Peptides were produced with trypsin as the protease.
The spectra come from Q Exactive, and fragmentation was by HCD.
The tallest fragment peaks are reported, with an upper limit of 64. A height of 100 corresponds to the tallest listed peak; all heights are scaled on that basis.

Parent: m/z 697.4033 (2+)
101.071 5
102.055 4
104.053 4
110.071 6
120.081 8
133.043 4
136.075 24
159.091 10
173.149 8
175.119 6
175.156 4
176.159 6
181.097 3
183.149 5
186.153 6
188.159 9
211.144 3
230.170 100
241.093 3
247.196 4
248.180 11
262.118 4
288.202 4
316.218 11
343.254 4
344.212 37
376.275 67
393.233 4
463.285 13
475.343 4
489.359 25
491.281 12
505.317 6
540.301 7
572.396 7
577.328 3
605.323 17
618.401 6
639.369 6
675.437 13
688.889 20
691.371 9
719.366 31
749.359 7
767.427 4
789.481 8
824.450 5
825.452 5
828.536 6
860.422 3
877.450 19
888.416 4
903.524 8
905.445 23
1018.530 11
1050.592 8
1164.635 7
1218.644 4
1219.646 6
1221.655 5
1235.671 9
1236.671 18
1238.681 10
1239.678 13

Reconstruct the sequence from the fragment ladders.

The precursor ion at m/z 697.4033 carries charge 2+, so its neutral mass is 1392.792 Da.

y series, C-terminal end first, starting from the mass of water plus a proton (19.018):
y1 376.275: +357.257 = K(+229.16)
y2 489.359: +113.084 = L/I
y3 675.437: +186.078 = W
y4 789.481: +114.044 = N
y5 903.524: +114.043 = N
y6 1050.592: +147.068 = F
Whole peptide (MH+) minus the last y ion: 343.21 = N with the terminal +229.16

Take a proton (1.007) as the start and read the b series from the N-terminus:
b1 344.212: +343.205 = N with the terminal +229.16
b2 491.281: +147.069 = F
b3 605.323: +114.042 = N
b4 719.366: +114.043 = N
b5 905.445: +186.079 = W
b6 1018.530: +113.085 = L/I
From the last b ion up to MH+ less water: 357.26 = K(+229.16)

Result: [+229.1629]-NFNNWIK[+229.1629], 1392.792 Da (calculated). Telling L from I takes more than these masses.

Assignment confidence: confident, 99%
Peak identities: imm(F) 120.081, imm(W) 159.091, whole tag 230.170, internal FN 262.118, a1 316.218, b1 344.212, y1 376.275, a2 463.285, y2 489.359, b2 491.281, a3 577.328, b3 605.323, y3 675.437, precursor-NH3 2+ 688.889, a4 691.371, b4 719.366, y4 789.481, a5 877.450, b5-NH3 888.416, y5 903.524, b5 905.445, b6 1018.530, y6 1050.592